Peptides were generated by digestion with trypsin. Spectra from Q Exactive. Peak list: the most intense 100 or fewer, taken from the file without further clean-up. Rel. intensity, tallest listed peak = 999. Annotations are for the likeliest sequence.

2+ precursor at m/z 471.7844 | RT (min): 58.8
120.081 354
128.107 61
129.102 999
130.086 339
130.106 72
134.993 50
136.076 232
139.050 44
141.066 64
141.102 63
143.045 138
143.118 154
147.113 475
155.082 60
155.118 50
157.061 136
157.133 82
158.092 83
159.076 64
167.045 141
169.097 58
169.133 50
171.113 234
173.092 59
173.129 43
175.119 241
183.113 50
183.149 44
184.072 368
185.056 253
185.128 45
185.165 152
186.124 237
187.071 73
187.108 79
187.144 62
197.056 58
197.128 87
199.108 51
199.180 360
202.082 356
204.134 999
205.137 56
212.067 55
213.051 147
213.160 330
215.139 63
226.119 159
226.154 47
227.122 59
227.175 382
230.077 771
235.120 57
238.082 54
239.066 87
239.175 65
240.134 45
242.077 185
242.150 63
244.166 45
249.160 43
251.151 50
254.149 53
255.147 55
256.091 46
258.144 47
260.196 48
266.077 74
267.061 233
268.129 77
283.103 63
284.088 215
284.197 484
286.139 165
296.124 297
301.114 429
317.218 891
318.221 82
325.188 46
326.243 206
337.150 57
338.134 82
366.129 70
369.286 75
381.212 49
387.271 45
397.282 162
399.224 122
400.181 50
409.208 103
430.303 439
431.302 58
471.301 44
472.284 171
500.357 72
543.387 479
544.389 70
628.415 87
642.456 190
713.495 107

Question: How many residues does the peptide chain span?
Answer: Length: 9 residues.

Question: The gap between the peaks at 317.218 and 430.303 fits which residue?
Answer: With a residue mass of 113.084, leucine or isoleucine (L/I) matches the gap of 113.085.

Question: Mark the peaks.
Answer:
  147.113 y1+
  204.134 y2+
  317.218 y3+
  430.303 y4+
  543.387 y5+
  642.456 y6+
  713.495 y7+
  230.077 b2+
  301.114 b3+
  400.181 b4+
  129.102 y1-H2O+
  130.086 y1-NH3+
  186.124 y2-H2O+
  187.108 y2-NH3+
  212.067 b2-H2O+
  213.051 b2-NH3+
  283.103 b3-H2O+
  284.088 b3-NH3+
  202.082 a2+
  284.197 AVL internal
  286.139 DAV internal
  326.243 VLL internal
  397.282 AVLL internal
  399.224 DAVL internal
  130.106 y1-H2O+ M+1
  205.137 y2+ M+1
  318.221 y3+ M+1
  431.302 y4+ M+1
  544.389 y5+ M+1

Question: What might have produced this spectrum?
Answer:
1) NDAVLLLGK | 99%

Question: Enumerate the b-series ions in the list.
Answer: b2, b3 and b4.

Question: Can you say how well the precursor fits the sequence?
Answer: Compared with the calculated m/z (471.7846), the error amounts to -0.4 ppm.